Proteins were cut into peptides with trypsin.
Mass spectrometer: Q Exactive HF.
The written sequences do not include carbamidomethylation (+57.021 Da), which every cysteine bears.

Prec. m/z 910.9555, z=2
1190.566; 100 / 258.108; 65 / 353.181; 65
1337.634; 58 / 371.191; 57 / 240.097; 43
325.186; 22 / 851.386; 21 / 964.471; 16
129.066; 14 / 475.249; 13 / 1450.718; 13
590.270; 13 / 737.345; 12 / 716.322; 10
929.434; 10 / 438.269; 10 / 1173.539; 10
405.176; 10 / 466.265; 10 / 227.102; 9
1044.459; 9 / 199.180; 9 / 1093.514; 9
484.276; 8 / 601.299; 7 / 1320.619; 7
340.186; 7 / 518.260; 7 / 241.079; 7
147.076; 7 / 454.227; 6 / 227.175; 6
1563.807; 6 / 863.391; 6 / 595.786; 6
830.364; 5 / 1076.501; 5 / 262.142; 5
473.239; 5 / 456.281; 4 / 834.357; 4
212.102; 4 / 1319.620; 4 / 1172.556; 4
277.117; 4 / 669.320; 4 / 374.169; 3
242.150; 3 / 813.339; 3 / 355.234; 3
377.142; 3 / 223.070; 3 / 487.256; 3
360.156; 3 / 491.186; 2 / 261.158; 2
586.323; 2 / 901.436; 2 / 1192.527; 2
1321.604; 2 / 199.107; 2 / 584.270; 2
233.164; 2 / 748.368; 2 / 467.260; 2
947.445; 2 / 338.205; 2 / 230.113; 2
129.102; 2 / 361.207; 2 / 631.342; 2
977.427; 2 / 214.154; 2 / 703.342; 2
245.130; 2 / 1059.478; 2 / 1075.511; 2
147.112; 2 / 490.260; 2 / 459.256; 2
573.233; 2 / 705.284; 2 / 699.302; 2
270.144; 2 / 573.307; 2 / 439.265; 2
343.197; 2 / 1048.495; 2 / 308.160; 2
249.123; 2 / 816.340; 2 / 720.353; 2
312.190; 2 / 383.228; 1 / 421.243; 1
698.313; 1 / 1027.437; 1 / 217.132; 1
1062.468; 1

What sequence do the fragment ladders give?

The precursor at m/z 910.9555, charge 2+, has a neutral mass of 1819.896 Da.

Start at 19.018 (water plus a proton) and follow the y series from the C-terminus:
y1 147.112: +128.094 = K
y2 262.142: +115.030 = D
y3 361.207: +99.065 = V
y4 475.249: +114.042 = N
y5 590.270: +115.021 = D
y6 737.345: +147.075 = F
y7 851.386: +114.041 = N
y8 964.471: +113.085 = L/I
y9 1093.514: +129.043 = E
y10 1190.566: +97.052 = P
y11 1337.634: +147.068 = F
y12 1450.718: +113.084 = L/I
y13 1563.807: +113.089 = L/I
Going from the last y ion to the whole peptide (MH+): 257.10 = tentatively A + W, or C(+57.02) + P, or E + Q, order unknown

Starting from a proton (1.007), the b series reads from the N-terminus:
b2 258.108: +257.101 = tentatively A + W, or C(+57.02) + P, or E + Q, order unknown
b3 371.191: +113.083 = L/I
b4 484.276: +113.085 = L/I
b5 631.342: +147.066 = F

Reading, N- to C-terminus: {257.101}LLFPELNFDNVDK (unresolved stretches are given as masses). L = Leu or Ile.

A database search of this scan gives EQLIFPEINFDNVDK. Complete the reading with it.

- EQ: calculated 257.101, observed 257.101
The peptide's calculated mass is 1819.899 Da.

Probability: 0.99
Marked peaks: 1190.566 is y10, 258.108 is b2, 353.181 is b3-H2O, 1337.634 is y11, 371.191 is b3, 240.097 is b2-H2O, 851.386 is y7, 964.471 is y8, 475.249 is y4, 1450.718 is y12, 590.270 is y5, 737.345 is y6, 716.322 is int. PEINFD, 1173.539 is y10-NH3, 466.265 is b4-H2O, 227.102 is int. PE, 199.180 is int. LI-CO, 1093.514 is y9, 484.276 is b4, 601.299 is int. PEINF, 340.186 is int. PEI, 241.079 is b2-NH3, 454.227 is int. PEIN, 227.175 is int. LI, 1563.807 is y13, 595.786 is y10 2+, 262.142 is y2, 456.281 is a4, 834.357 is y7-NH3, 1319.620 is y11-H2O, 1172.556 is y10-H2O, 669.320 is y11 2+, 374.169 is int. FPE, 242.150 is int. QL, 355.234 is int. QLI, 377.142 is int. NFD, 487.256 is int. IFPE, 491.186 is int. NFDN, 261.158 is int. IF, 199.107 is int. PE-CO, 233.164 is int. IF-CO, 947.445 is y8-NH3, 230.113 is a2, 129.102 is y1-H2O, 361.207 is y3, 631.342 is b5, 214.154 is int. QL-CO, 245.130 is int. FP, 1075.511 is y9-H2O, 147.112 is y1, 343.197 is a3, 217.132 is int. FP-CO